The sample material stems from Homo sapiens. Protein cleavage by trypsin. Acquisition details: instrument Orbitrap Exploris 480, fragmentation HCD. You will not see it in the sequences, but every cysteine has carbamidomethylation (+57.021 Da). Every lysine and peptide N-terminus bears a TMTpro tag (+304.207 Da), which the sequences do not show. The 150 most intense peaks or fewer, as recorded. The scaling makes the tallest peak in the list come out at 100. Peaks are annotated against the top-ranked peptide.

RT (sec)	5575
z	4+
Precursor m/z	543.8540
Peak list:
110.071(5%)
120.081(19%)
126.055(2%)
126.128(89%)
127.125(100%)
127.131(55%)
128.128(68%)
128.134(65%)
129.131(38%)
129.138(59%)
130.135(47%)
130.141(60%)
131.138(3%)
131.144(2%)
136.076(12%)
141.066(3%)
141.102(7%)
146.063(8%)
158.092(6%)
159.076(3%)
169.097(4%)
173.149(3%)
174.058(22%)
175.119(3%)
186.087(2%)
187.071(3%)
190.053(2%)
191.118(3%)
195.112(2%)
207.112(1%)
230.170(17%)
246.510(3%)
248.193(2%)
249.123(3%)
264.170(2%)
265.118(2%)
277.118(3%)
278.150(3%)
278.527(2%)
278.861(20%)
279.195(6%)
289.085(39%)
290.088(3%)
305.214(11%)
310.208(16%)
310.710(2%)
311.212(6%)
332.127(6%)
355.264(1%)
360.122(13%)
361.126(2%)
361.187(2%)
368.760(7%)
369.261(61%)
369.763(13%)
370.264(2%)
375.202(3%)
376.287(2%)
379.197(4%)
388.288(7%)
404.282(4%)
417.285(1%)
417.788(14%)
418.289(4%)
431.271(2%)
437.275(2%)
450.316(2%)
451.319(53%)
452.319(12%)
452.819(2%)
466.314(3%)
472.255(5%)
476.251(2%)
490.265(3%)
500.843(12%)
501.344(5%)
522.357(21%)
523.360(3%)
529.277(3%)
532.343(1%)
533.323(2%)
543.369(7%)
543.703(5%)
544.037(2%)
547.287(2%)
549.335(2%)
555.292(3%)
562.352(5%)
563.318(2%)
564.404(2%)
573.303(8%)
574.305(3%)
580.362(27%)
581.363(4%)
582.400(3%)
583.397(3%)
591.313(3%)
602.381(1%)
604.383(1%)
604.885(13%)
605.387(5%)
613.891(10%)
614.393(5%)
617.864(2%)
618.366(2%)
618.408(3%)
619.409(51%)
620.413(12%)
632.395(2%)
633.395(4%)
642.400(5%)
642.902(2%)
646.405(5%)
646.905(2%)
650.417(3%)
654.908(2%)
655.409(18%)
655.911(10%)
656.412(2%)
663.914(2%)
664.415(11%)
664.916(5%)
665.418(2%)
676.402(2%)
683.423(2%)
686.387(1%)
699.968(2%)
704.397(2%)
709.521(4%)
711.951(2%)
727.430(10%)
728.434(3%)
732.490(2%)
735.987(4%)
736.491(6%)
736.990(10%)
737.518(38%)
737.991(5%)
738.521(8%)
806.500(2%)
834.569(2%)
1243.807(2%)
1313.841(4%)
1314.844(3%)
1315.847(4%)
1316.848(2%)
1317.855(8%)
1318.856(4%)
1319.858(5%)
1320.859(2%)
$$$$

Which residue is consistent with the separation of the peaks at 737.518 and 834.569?
They sit 97.051 apart, and that matches proline (P) (residue mass 97.053).

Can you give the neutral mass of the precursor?
The calculation (m/z − 1.00728) × 4 returns 2171.387 Da.

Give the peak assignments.
126.128: tag reporter | 127.125: tag reporter | 127.131: tag reporter | 128.128: tag reporter | 128.134: tag reporter | 129.131: tag reporter | 129.138: tag reporter | 130.135: tag reporter | 130.141: tag reporter | 131.138: tag reporter | 131.144: tag reporter | 141.102: internal PA-CO | 169.097: internal PA | 195.112: internal PP | 305.214: cleaved tag | 310.208: y(3)++ | 310.710: y(3)++ isotope | 369.261: b(1)++ | 369.763: b(1)++ isotope | 370.264: b(1)++ 2nd isotope | 417.788: b(2)++ | 418.289: b(2)++ isotope | 451.319: y(1) | 452.319: y(1) isotope | 466.314: b(3)++ | 490.265: internal PPPPT | 522.357: y(2) | 523.360: y(2) isotope | 591.313: internal PPPPTT | 602.381: y(3)-NH3 | 604.885: b(6)-H2O++ | 605.387: b(6)-H2O++ isotope | 613.891: b(6)++ | 614.393: b(6)++ isotope | 619.409: y(3) | 620.413: y(3) isotope | 655.409: b(7)-H2O++ | 655.911: b(7)-H2O++ isotope | 656.412: b(7)-H2O++ 2nd isotope | 664.415: b(7)++ | 664.916: b(7)++ isotope | 665.418: b(7)++ 2nd isotope | 709.521: a(1) | 711.951: b(8)-H2O++ | 732.490: y(4) | 737.518: b(1) | 738.521: b(1) isotope | 834.569: b(2)

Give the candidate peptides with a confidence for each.
KPPPPTTLIPAK (prob. 0.99)

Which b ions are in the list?
b1, b2, b3, b6 and b7.

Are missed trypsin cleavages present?
It has none.

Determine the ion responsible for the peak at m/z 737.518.
m/z 737.518 is identified as b(1), representing the first residue (K), charge 1+.